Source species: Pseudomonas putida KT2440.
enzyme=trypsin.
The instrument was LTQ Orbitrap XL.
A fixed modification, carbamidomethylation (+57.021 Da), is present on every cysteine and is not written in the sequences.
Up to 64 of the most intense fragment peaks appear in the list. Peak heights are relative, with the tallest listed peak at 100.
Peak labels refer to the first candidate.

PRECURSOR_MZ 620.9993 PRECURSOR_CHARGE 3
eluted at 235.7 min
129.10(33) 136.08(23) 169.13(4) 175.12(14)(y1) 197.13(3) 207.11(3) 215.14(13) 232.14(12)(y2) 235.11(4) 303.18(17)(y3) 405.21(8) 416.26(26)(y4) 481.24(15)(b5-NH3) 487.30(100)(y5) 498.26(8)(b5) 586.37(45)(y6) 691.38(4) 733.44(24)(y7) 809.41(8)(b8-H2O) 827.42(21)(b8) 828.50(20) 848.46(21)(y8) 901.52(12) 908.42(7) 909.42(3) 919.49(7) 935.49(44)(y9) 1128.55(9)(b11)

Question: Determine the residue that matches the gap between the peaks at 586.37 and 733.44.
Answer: The match is phenylalanine (F): gap 147.07, residue mass 147.07.

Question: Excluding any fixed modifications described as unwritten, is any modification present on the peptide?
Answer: No reportable modification.

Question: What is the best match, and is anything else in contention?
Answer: QQGLALSEVSDFVALAGR, probability 99%

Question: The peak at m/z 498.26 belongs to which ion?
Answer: m/z 498.26, ion b5, the first 5 residues (QQGLA), charge 1+.

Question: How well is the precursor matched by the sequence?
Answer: Calc. m/z 620.9987, error +1.0 ppm.

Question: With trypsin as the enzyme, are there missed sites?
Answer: It has none.

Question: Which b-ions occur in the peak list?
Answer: b5, b8 and b11.